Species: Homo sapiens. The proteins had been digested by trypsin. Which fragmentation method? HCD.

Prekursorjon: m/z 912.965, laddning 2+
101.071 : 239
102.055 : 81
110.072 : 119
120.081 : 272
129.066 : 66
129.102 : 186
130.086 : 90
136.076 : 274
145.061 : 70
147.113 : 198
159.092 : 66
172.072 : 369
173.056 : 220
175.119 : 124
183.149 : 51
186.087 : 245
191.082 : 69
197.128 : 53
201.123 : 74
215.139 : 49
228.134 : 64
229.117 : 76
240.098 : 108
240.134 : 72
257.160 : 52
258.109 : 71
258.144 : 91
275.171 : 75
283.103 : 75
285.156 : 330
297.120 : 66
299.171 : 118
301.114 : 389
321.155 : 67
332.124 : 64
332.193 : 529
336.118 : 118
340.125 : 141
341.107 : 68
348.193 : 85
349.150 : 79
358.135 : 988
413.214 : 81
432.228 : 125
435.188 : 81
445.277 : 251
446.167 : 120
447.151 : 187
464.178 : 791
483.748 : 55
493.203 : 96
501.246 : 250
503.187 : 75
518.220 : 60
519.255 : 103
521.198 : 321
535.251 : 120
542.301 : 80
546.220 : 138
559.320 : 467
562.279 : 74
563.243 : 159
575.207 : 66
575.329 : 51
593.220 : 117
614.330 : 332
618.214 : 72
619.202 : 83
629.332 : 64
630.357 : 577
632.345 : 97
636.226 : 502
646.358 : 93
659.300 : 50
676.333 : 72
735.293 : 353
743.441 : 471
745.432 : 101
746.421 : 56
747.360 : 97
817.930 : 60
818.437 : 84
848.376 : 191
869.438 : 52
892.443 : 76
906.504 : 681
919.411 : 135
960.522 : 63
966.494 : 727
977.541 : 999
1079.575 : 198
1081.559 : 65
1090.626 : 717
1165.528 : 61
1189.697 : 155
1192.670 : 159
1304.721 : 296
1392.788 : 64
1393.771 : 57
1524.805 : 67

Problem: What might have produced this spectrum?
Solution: (+43.01)-EQGYDVIAYLANIGQK
Match confidence: near certain, 99%

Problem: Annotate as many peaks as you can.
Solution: 147.11 is y1, 275.17 is y2, 332.19 is y3, 445.28 is y4, 559.32 is y5, 630.36 is y6, 743.44 is y7, 906.50 is y8, 977.54 is y9, 1090.63 is y10, 1189.70 is y11, 1304.72 is y12, 1524.81 is y14, 173.06 is b1, 301.11 is b2, 358.14 is b3, 521.20 is b4, 636.23 is b5, 735.29 is b6, 848.38 is b7, 919.41 is b8, 129.10 is y1-H2O, 130.09 is y1-NH3, 257.16 is y2-H2O, 258.14 is y2-NH3, 960.52 is y9-NH3, 817.93 is y15-H2O 2+, 283.10 is b2-H2O, 340.13 is b3-H2O, 341.11 is b3-NH3, 503.19 is b4-H2O, 618.21 is b5-H2O, 619.20 is b5-NH3, 145.06 is a1, 493.20 is a4, 186.09 is internal-QG, 228.13 is internal-NI, 285.16 is internal-NIG, 299.17 is internal-LAN, 336.12 is internal-GYD, 348.19 is internal-IAY, 349.15 is internal-QGY, 413.21 is internal-NIGQ, 435.19 is internal-GYDV, 464.18 is internal-QGYD, 101.07 is Q immonium, 102.06 is E immonium, 136.08 is Y immonium, 818.44 is y15-H2O 2+ isotope

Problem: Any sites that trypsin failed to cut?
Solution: Missed sites: 0.

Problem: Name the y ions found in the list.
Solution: y1, y2, y3, y4, y5, y6, y7, y8, y9, y10, y11, y12 and y14.

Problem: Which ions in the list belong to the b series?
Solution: b1, b2, b3, b4, b5, b6, b7 and b8.

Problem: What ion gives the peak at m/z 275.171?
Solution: The ion y2 gives the peak at m/z 275.171; it corresponds to the last 2 residues (QK), charge 1+.